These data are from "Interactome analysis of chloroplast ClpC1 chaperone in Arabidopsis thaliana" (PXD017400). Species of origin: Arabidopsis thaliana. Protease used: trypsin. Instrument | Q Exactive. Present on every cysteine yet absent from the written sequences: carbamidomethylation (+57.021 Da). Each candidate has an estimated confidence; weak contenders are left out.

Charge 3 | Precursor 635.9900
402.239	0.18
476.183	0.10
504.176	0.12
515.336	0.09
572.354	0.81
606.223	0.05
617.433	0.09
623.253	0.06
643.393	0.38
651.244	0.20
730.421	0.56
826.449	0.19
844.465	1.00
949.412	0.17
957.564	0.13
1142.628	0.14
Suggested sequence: SDDWFLNALNSAGLLNR [99%]
Mods: none
Formula: C84H128N24O27
Precursor mass error: +5.3 ppm
Share of listed intensity explained: 90%
Cleavages seen: 9 of 16
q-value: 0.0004
Measured neutral mass: 1904.948 Da
Stretches of unproven order: S1-W4, N7-A8, L14-R17
Identified fragments: 504.176 is b4, 515.336 is y4, 572.354 is y5, 623.253 is a5, 643.393 is y6, 651.244 is b5, 730.421 is y7, 826.449 is y8-H2O, 844.465 is y8, 949.412 is b8, 957.564 is y9, 1142.628 is y11